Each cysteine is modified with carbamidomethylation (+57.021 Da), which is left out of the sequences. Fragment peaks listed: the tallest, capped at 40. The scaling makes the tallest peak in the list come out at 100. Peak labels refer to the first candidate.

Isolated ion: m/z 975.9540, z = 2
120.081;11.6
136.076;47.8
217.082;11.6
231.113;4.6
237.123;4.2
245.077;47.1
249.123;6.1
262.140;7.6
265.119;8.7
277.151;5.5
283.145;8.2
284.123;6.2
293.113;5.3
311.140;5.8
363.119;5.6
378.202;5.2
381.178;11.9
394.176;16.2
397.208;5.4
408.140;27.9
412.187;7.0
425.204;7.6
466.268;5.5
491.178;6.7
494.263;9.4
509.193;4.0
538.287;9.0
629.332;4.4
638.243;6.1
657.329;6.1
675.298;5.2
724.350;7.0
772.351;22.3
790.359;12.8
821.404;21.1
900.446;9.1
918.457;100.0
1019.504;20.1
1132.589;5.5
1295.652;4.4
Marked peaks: immonium F = 120.081; immonium Y = 136.076; a2 = 217.082; int FT-18 = 231.113; int TY-28 = 237.123; b2 = 245.077; int FT = 249.123; y2 = 262.140; int TY = 265.119; int YF-28 = 283.145; int PGE = 284.123; int EY = 293.113; int YF = 311.140; int TYL = 378.202; int PPGE = 381.178; int YFT-18 = 394.176; int PGEL = 397.208; b3 = 408.140; int YFT = 412.187; y3 = 425.204; int PPGEL = 494.263; y4 = 538.287; b5-18 = 638.243; int PGELYD = 675.298; y6 = 724.350; y7 = 821.404; y8-18 = 900.446; y8 = 918.457; y9 = 1019.504; y10 = 1132.589; y11 = 1295.652
Call: DEYFTYLTPPGELYDK (prob. 98%)
Modified residues: none
Calculated mass: 1949.8935 Da
Explained intensity: 86%
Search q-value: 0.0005
Observed mass: 1949.893 Da
Order not shown by the fragments: D1-E2, F4-T5, G11-E12, D15-K16

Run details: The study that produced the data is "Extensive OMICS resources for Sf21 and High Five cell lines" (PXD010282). The study covers Spodoptera frugiperda and Trichoplusia ni. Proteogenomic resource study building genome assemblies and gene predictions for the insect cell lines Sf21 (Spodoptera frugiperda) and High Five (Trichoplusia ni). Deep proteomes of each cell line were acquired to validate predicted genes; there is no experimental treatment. Conditions of this sample: strain: Sf21; material: cells; extract: tryptic peptides, high pH reversed-phase prefractionated; method: MaxQuant Andromeda peak list, HCD FTMS. Proteins were digested with trypsin. Fragment m/z values are singly charged equivalents where a charge could be assigned, and as recorded otherwise.